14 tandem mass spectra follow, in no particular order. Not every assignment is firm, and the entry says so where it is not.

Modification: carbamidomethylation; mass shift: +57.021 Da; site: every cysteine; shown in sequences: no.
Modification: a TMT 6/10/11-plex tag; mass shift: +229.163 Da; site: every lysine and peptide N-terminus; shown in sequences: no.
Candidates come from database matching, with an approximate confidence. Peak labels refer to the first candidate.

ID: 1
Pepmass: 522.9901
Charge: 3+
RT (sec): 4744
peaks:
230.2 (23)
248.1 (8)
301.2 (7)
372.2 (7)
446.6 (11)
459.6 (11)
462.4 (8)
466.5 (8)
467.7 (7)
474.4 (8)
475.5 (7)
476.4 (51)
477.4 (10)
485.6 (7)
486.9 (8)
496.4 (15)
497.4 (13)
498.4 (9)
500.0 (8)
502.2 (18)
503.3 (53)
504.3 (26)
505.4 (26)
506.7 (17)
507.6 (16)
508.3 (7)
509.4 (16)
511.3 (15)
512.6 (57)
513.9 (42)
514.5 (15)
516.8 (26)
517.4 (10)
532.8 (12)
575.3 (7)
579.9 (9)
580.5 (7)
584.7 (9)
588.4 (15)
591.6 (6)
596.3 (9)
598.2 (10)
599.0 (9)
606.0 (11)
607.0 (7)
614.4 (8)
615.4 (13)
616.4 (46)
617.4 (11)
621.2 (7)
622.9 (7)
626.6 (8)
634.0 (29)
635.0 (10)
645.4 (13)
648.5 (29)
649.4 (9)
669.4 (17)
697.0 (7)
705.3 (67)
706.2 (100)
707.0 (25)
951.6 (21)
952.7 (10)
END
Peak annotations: y6+ (951.6), y6++ (476.4), y7++ (532.8), y9++ (634.0), b1+ (301.2), b2+ (372.2), b3+ (503.3), b4+ (616.4), b7++ (584.7), b8++ (648.5), b9++ (697.0), b4+ isotope (617.4), y6+ isotope (952.7)
Plausible peptides:
1. AAMIPPKQPR 90%
Error: +0.2 ppm

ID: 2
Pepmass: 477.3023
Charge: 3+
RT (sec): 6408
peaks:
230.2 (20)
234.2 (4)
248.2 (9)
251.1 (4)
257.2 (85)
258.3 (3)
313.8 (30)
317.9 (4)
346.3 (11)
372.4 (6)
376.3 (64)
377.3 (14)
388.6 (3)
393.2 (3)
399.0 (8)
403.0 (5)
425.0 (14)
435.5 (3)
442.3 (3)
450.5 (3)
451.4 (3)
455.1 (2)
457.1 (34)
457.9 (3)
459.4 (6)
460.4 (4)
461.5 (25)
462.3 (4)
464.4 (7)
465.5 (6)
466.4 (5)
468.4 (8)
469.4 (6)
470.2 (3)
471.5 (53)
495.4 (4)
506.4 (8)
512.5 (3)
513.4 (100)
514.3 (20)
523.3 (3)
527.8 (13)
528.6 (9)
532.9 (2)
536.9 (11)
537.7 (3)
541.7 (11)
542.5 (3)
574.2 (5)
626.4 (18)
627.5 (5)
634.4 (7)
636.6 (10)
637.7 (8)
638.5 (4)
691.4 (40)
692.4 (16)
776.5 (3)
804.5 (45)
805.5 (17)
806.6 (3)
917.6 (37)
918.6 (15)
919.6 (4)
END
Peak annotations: y1+ (376.3), y3+ (626.4), y3++ (313.8), y5++ (399.0), b1+ (393.2), b3+ (634.4), b5+ (804.5), b7++ (527.8), y1+ isotope (377.3), y3+ isotope (627.5), b5+ isotope (805.5)
Plausible peptides:
1. YQLVAHIK 70%

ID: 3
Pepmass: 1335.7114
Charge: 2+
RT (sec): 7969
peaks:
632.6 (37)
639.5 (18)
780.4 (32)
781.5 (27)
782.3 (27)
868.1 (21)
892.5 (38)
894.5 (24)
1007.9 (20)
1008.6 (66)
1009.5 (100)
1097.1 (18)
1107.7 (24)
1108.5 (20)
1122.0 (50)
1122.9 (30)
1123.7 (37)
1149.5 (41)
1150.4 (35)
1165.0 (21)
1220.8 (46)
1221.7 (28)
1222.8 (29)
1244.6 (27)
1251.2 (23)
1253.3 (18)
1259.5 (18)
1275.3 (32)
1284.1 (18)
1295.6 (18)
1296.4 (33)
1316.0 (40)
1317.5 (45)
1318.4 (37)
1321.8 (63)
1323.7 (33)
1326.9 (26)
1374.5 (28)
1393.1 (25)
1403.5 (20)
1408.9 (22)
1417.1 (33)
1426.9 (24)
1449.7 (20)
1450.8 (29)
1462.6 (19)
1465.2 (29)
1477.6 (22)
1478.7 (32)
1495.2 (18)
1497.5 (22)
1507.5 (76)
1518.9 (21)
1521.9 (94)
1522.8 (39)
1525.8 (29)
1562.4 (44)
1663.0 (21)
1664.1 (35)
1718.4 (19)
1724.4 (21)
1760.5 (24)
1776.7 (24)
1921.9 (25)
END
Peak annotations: no assignments
Plausible peptides: unidentified

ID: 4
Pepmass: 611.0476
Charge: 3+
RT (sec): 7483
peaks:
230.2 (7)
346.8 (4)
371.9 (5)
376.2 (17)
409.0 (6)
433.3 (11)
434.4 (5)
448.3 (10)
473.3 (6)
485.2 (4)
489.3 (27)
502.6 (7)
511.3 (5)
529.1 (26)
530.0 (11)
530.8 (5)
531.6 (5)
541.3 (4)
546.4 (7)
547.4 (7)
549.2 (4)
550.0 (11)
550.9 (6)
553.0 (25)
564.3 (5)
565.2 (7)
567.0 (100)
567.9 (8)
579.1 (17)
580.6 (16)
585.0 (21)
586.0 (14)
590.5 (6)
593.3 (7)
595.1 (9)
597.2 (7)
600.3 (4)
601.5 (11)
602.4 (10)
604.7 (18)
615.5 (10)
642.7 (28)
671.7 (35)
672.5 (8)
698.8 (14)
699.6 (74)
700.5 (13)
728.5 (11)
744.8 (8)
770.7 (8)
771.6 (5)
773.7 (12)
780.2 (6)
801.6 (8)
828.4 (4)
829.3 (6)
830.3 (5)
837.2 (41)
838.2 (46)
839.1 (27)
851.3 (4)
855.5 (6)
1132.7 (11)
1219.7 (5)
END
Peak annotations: y1+ (376.2), y2+ (489.3), y4+ (699.6), y5+ (828.4), y8+ (1219.7), y10++ (744.8), b6++ (502.6), b7+ (1132.7), b7++ (567.0), b8++ (615.5), b9++ (671.7), b10++ (728.5), y7-H2O++ (553.0), y8-H2O++ (601.5), b5-NH3+ (855.5), y4+ isotope (700.5)
Plausible peptides:
1. LIRPYMEPILK 90%
Error: +0.2 ppm

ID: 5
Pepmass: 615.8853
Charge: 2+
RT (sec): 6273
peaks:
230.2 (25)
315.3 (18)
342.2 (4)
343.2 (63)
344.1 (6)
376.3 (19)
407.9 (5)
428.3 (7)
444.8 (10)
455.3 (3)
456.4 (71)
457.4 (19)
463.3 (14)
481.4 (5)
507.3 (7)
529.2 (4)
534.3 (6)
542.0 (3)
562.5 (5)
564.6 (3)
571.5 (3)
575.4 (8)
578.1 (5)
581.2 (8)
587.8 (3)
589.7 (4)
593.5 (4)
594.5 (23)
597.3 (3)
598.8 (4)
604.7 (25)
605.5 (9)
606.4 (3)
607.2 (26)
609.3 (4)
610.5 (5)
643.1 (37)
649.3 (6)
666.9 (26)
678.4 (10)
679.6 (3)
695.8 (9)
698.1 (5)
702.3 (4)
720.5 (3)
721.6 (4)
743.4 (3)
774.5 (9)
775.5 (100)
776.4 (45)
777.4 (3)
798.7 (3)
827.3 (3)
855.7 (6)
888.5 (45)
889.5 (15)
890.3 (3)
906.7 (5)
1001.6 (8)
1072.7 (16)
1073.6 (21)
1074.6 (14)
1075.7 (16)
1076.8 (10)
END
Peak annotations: y1+ (376.3), y2+ (507.3), y4+ (678.4), y5+ (775.5), y6+ (888.5), y6++ (444.8), b1+ (343.2), b2+ (456.4), b4+ (610.5), a1+ (315.3), a2+ (428.3), b2+ isotope (457.4), y5+ isotope (776.4), y6+ isotope (889.5)
Plausible peptides:
1. ILPGNMK 85%
Error: -0.9 ppm

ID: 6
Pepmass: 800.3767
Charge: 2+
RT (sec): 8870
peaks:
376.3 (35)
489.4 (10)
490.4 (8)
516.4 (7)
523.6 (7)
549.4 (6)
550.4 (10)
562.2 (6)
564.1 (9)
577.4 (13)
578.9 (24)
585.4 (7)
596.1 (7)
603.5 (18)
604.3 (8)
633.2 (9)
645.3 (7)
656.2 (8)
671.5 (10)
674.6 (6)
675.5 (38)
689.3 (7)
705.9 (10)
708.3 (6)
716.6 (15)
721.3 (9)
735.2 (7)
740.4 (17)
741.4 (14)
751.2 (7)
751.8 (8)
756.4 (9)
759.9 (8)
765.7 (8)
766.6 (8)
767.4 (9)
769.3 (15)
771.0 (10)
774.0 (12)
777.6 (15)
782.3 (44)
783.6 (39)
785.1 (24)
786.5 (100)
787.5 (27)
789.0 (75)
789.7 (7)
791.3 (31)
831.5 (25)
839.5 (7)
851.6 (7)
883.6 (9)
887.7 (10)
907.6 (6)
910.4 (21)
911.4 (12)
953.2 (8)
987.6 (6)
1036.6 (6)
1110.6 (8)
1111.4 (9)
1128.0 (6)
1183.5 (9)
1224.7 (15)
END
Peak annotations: no assignments
Plausible peptides: unidentified

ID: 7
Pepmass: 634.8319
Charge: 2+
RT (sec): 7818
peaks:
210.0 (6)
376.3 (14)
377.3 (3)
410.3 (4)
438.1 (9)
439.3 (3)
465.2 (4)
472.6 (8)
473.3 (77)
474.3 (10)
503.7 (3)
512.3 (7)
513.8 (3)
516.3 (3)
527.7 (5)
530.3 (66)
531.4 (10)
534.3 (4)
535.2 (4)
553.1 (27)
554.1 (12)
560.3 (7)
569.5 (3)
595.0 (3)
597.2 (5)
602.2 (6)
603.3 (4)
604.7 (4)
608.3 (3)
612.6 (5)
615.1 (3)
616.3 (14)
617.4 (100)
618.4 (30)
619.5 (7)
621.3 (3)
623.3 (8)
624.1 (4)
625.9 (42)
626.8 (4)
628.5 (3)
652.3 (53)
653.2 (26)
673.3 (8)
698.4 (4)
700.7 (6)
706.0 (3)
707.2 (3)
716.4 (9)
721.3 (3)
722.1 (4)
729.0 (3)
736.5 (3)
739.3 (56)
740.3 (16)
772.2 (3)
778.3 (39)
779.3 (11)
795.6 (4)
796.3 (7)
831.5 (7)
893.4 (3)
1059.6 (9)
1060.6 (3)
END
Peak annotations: no assignments
Plausible peptides: unassigned

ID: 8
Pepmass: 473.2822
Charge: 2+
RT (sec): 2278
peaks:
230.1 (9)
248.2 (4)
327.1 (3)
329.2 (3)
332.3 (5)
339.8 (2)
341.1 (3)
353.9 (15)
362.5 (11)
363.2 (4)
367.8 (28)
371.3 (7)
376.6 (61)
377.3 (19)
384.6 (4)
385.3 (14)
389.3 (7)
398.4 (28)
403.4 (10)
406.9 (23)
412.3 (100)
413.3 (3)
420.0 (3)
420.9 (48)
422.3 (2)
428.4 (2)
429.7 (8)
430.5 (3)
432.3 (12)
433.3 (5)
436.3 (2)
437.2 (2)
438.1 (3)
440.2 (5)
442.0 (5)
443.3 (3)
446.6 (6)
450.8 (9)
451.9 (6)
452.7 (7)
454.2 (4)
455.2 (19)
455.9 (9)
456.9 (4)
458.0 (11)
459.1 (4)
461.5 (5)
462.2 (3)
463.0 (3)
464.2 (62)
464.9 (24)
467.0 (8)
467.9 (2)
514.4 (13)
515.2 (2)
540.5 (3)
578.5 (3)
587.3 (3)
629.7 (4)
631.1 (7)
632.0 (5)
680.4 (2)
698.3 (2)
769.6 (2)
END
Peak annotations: no assignments
Plausible peptides: unknown

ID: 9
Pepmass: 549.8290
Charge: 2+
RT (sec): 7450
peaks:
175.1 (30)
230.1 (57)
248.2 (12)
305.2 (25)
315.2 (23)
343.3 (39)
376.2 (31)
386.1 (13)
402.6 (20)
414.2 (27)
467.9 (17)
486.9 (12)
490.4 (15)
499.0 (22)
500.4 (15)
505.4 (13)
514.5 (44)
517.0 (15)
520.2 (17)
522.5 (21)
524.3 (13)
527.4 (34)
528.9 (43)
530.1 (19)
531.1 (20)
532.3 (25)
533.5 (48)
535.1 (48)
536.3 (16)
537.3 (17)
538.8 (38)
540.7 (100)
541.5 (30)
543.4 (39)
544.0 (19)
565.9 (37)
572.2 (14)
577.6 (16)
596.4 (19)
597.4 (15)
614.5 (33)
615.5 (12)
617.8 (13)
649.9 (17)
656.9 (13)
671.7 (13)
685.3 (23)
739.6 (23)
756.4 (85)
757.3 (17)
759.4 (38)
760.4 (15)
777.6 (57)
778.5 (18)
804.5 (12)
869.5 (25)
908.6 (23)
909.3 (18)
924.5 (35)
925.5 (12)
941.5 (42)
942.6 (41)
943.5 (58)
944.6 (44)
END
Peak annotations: no assignments
Plausible peptides: no reliable match

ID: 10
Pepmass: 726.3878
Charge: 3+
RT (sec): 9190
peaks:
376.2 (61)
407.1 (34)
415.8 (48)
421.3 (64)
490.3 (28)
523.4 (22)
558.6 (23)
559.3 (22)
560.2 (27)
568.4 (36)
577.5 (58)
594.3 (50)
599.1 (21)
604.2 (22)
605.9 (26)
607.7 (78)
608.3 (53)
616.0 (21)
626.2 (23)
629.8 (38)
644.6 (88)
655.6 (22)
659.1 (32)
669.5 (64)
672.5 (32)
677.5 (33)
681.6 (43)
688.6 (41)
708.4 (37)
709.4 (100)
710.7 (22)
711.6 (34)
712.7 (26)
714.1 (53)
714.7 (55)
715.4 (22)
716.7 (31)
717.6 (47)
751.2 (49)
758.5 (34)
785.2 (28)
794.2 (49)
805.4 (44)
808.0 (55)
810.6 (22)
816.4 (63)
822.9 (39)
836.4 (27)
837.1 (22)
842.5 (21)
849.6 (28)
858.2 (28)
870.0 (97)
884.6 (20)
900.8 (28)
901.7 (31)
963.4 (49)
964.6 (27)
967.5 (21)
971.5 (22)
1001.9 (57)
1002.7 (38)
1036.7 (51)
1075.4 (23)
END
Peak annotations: y3+ (421.3), y4+ (568.4), y5+ (669.5), y6+ (816.4), y7+ (963.4), y9++ (604.2), b4+ (672.5), b6+ (842.5), b7+ (971.5), b9++ (608.3), b10++ (681.6), b12++ (805.4), b15++ (1001.9), y7+ isotope (964.6)
Plausible peptides:
1. ESLIGLENEFFTFFVR 99%
Error: +0.4 ppm

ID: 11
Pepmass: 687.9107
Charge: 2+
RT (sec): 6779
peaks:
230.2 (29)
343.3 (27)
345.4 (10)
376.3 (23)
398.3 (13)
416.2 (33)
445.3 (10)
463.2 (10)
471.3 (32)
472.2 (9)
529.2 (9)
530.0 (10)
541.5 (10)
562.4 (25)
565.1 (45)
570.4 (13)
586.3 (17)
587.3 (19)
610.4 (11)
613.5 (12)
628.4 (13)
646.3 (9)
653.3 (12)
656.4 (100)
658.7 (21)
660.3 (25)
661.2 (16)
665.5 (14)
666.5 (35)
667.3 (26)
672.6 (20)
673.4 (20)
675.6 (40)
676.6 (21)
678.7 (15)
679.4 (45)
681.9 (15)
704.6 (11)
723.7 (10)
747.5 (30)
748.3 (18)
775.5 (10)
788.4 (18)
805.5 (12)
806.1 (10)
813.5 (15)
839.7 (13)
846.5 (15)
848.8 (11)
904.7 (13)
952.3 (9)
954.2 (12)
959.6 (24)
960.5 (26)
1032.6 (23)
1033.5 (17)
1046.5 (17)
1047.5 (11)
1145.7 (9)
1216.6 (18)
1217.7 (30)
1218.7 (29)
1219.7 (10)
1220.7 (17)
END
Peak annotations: y1+ (376.3), y2+ (562.4), y4+ (805.5), y6+ (1032.6), b1+ (343.3), b2+ (471.3), b3+ (570.4), b5+ (813.5), y3-NH3+ (673.4), y4-NH3+ (788.4), precursor-H2O++ (679.4), b2+ isotope (472.2), y6+ isotope (1033.5)
Plausible peptides:
1. LQVDQWK 55%

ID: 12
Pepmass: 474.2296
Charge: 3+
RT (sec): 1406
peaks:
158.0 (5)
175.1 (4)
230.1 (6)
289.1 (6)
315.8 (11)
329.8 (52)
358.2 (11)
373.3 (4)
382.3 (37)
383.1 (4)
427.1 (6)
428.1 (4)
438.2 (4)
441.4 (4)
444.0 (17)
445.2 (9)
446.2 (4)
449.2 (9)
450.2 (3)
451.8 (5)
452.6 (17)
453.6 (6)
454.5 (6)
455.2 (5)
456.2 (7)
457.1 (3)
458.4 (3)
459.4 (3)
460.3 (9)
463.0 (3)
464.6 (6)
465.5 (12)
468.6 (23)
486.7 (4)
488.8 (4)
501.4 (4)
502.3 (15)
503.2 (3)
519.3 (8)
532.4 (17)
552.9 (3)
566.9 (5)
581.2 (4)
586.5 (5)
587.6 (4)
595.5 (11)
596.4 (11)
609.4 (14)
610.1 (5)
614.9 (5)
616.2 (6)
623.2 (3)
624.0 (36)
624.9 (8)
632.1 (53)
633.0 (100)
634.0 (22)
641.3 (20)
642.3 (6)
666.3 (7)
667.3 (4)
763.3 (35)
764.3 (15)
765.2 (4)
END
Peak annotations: y1+ (175.1), y3+ (289.1), y4+ (449.2), y6+ (666.3), y7+ (763.3), y7++ (382.3), y8++ (460.3), y9++ (488.8), y10++ (532.4), b1+ (358.2), b3+ (502.3), b4++ (329.8), b7++ (486.7), b9++ (595.5), b10++ (624.0), b4-NH3+ (641.3), precursor-H2O+++ (468.6), y4+ isotope (450.2), b3+ isotope (503.2), b4-NH3+ isotope (642.3), y7+ isotope (764.3)
Plausible peptides:
1. QSGRPGCCGGR 99%
Error: +0.5 ppm

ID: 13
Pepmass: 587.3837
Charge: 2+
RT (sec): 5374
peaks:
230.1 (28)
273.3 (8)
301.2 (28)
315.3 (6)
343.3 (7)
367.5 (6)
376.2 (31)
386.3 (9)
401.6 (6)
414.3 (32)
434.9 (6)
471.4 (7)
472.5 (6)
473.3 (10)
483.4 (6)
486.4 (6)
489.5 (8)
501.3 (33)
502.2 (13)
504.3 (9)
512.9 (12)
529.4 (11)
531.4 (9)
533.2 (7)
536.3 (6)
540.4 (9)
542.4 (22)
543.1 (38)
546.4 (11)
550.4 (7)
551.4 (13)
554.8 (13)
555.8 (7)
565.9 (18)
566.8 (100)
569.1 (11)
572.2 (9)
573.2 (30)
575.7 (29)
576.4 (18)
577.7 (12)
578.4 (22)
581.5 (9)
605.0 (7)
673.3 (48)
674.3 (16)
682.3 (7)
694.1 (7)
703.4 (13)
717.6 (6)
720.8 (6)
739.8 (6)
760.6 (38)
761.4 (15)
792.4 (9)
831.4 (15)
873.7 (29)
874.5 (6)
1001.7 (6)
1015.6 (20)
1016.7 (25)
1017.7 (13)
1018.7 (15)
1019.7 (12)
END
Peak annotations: y1+ (376.2), y2+ (489.5), y3+ (576.4), y4+ (673.3), y5+ (760.6), y6+ (873.7), b1+ (301.2), b2+ (414.3), b3+ (501.3), y2-H2O+ (471.4), b3-H2O+ (483.4), a1+ (273.3), a2+ (386.3), a3+ (473.3), precursor-H2O++ (578.4), b3+ isotope (502.2), y4+ isotope (674.3), y5+ isotope (761.4), y6+ isotope (874.5)
Plausible peptides:
1. AISPSIK 65%
2. ALSPSLK 25%
I/L variants: identical fragment masses.

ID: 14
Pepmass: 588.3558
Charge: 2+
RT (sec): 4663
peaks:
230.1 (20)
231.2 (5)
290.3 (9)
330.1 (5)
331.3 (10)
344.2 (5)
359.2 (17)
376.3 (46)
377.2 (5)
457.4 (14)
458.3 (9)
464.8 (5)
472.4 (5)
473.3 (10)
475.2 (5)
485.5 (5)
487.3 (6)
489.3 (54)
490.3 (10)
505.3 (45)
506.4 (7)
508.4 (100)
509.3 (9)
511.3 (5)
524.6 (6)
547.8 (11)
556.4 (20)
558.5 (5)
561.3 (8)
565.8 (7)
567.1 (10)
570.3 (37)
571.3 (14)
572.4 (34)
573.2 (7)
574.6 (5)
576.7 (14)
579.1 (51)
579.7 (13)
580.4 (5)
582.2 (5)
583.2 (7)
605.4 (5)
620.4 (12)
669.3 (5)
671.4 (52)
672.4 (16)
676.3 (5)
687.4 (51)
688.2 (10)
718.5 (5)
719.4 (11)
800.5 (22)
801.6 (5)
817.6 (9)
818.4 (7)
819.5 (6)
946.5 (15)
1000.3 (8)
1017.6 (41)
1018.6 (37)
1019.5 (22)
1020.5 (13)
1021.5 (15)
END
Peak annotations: y1+ (376.3), y2+ (505.3), y3+ (620.4), y4+ (719.4), b2+ (344.2), b3+ (457.4), b4+ (556.4), b5+ (671.4), b6+ (800.5), y1-NH3+ (359.2), y2-H2O+ (487.3), precursor-H2O++ (579.1), y1+ isotope (377.2), y2+ isotope (506.4), b5+ isotope (672.4), b6+ isotope (801.6)
Plausible peptides:
1. GGLVDEK 70%

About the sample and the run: Organism of origin: Homo sapiens. The proteins had been digested by trypsin. The instrument in this experiment was Orbitrap Fusion; ions were fragmented by CID. Expect fragment mass errors of up to 0.5 m/z.